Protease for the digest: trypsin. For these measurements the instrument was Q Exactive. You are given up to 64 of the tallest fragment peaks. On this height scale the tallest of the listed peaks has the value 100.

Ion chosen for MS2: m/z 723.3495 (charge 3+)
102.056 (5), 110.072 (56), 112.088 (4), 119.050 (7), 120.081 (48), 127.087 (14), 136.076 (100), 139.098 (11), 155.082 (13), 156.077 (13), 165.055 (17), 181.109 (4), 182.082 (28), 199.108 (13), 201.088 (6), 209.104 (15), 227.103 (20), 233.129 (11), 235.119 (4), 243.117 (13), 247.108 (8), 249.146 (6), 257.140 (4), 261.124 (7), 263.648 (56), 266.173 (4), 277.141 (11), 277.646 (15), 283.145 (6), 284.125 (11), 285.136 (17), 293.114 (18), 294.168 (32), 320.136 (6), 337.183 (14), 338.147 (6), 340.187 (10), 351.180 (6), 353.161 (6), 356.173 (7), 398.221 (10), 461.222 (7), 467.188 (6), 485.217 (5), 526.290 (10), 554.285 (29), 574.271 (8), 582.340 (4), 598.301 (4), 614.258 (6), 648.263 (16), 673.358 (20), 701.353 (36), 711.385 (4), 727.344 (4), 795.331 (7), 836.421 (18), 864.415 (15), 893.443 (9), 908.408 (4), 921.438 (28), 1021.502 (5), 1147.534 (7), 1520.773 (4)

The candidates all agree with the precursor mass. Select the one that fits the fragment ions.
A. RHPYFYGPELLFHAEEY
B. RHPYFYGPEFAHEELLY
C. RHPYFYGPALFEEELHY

A, peptide RHPYFYGPELLFHAEEY.

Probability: 99%
Peaks accounted for: Imm-E = 102.056, Imm-H = 110.072, Imm-R-NH3 = 112.088, Imm-F = 120.081, int(GP-CO) = 127.087, Imm-Y = 136.076, int(GP) = 155.082, int(HA-CO) = 181.109, y1 = 182.082, int(PE-CO) = 199.108, int(AE) = 201.088, int(HA) = 209.104, int(PE) = 227.103, int(PY-CO) = 233.129, int(HP) = 235.119, int(FH-CO) = 257.140, int(PY) = 261.124, a2 = 266.173, b2-NH3 = 277.141, b4 2+ = 277.646, int(GPE) = 284.125, int(FH) = 285.136, y2-H2O = 293.114, b2 = 294.168, int(HAE-H2O) = 320.136, int(HAE) = 338.147, int(PEL) = 340.187, b5 2+ = 351.180, int(FHA) = 356.173, int(LFH) = 398.221, b7 2+ = 461.222, int(HAEE) = 467.188, int(FHAE) = 485.217, a4 = 526.290, b4 = 554.285, b9 2+ = 574.271, y5 = 648.263, a5 = 673.358, b5 = 701.353, y6 = 795.331, a6 = 836.421, b6 = 864.415, a7 = 893.443, y7 = 908.408, b7 = 921.438, y8 = 1021.502, b9 = 1147.534, b12 = 1520.773